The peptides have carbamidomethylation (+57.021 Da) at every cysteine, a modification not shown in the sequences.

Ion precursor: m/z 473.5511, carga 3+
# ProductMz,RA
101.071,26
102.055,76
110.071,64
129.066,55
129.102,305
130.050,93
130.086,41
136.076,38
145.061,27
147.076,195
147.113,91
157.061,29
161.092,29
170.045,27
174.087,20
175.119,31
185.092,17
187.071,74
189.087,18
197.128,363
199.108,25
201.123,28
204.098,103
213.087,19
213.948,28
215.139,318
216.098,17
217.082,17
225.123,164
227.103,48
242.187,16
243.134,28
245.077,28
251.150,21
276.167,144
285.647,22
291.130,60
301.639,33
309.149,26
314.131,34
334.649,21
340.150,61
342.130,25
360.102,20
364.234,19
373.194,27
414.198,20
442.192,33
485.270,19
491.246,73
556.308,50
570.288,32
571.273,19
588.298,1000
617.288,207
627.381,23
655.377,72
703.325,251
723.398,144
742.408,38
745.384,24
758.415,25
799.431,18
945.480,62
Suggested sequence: NSDEDIKPEDTR (prob. 90%)
Formula: C56H91N17O26; Calculated monoisotopic mass: 1417.6321 Da; Precursor error: -0.5 ppm; Bonds covered: 4 of 11; Organism: Xenopus laevis; Neutral mass: 1417.631 Da; Order taken from the database: N1-I6, P8-D10
Peak identities:
| m/z | ion |
|---|---|
| 617.288 | y5 |
| 276.167 | y2 |
| 102.055 | E immonium |
| 175.119 | y1 |
| 373.194 | y6^2+ |
| 309.149 | y5^2+ |
| 745.384 | y6 |
| 174.087 | a2 |

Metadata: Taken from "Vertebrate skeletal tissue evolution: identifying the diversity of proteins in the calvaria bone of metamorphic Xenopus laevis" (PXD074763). Sampled organism(s): Xenopus laevis. Stage NF60 calvaria cleaned with collagenase/trypsin and dried, chondroitinase-treated, then extracted sequentially with 4 M guanidine (E1) and 0.5 M EDTA (E2). SP3 cleanup and trypsin digestion, reversed-phase nanoLC on UltiMate 3000 with Q Exactive HF-X, HCD. Experimental condition: material: calvaria bone (frontoparietal); time: stage NF60 (metamorphic tadpole). Peptides were generated by digestion with trypsin. Mass spectrometer used: Q Exactive HF-X. Peaks come from MaxQuant's processed lists, in which most multiply charged fragments are given as 1+.